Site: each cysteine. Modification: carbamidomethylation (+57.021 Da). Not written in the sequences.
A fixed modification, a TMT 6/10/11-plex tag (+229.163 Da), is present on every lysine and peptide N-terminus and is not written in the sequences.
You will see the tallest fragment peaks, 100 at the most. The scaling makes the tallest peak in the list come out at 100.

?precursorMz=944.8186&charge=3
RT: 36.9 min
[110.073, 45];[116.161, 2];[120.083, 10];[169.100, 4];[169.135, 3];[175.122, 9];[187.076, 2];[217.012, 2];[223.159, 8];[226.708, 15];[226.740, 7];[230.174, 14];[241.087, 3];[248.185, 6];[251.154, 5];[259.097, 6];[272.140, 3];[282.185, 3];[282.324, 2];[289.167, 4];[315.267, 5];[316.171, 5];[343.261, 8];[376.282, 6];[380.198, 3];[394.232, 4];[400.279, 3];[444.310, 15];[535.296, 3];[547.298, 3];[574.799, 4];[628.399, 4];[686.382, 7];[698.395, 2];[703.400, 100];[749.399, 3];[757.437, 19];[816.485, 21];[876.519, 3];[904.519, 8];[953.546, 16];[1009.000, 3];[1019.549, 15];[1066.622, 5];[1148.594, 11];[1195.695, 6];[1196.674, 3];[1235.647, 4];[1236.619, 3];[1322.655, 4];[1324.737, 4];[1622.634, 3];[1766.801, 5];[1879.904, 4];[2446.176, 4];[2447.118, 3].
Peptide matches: {"LTPSEFDESSGEEELHIPAFVNR": "99%"}
Elemental formula: C122[13C]4H191N30[15N]O43
Intensity explained: 84%
Cleavages seen: 18 of 22
Stretches of unproven order: P3-S4, G11-E12, P18-A19, F20-V21
Peak identities: 110.073 imm H, 120.083 imm F, 169.100 int(PA), 175.122 y1, 187.076 int(GE), 223.159 int(LH-CO), 230.174 cleaved tag, 241.087 int(EE-H2O), 251.154 int(LH), 259.097 int(EE), 272.140 y2-NH3, 282.185 int(IPA), 289.167 y2, 315.267 a1, 316.171 int(PAF), 343.261 b1, 380.198 int(ELH), 444.310 b2, 535.296 y4, 628.399 b4, 686.382 y6-NH3, 703.400 y6, 757.437 b5, 816.485 y7, 876.519 a6, 904.519 b6, 953.546 y8, 1009.000 b16(2+), 1019.549 b7, 1066.622 y9, 1148.594 b8, 1195.695 y10, 1235.647 b9, 1236.619 y22-H2O(2+), 1322.655 b10, 1324.737 y11, 1766.801 b14, 1879.904 b15

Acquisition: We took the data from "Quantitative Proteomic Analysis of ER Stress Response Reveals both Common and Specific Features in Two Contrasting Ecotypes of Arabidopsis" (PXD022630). The specimen is from Arabidopsis thaliana. The sample: material: whole seedlings. Digestion protease: trypsin. For these measurements the instrument was Q Exactive and fragmentation was done by HCD.